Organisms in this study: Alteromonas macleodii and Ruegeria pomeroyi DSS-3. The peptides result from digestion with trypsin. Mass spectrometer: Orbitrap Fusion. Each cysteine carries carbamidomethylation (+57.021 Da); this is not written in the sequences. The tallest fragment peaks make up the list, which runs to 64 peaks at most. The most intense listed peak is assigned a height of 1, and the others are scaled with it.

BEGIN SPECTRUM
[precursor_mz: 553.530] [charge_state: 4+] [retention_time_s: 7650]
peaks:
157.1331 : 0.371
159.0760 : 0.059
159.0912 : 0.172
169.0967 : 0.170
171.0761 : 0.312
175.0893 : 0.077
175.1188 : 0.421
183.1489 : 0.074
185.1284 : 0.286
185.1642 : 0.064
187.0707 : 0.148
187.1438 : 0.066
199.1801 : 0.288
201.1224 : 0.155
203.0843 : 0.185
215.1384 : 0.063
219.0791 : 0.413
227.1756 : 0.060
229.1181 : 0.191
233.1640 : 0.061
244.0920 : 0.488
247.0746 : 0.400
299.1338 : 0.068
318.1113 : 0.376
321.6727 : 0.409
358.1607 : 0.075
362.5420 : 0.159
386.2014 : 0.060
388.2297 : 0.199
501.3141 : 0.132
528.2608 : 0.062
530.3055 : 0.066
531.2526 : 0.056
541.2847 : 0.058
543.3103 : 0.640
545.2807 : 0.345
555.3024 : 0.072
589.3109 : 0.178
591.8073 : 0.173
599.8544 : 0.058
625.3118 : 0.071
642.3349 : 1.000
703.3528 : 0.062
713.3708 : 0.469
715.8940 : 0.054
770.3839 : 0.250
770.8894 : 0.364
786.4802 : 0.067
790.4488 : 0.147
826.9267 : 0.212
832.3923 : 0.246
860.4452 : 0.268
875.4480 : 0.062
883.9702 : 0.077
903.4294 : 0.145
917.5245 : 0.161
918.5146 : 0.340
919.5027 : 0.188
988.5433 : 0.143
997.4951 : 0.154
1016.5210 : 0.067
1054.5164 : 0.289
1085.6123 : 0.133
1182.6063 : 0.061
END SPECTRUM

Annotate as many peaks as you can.
y1 +R 175.1188
y4 +PSW 545.2807
y5 +P 642.3349
y5++ 321.6727
y6 +A 713.3708
y7 +F 860.4452
y8 +H 997.4951
y9 +G 1054.5164
y10 +K 1182.6063
y10++ 591.8073
y13++ +DEI 770.3839
y14++ +L 826.9267
y15+++ +L 589.3109
b3 +GAD 244.0920
y4-NH3 528.2608
y5-NH3 625.3118
int. ADM 318.1113
int. LDE 358.1607
imm W 159.0912
y13++ isotope 770.8894

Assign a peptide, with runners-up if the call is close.
GADMALLDEIKGHFAPPSWR
How sure: confident, 99%

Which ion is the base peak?
At m/z 642.3349: y5, corresponding to the last 5 residues (PPSWR), charge 1+.

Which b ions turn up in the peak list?
b3.

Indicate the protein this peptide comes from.
Sulfite reductase, putative (SPO2634, Q5LQ62, Ruegeria pomeroyi), residues 279 to 298.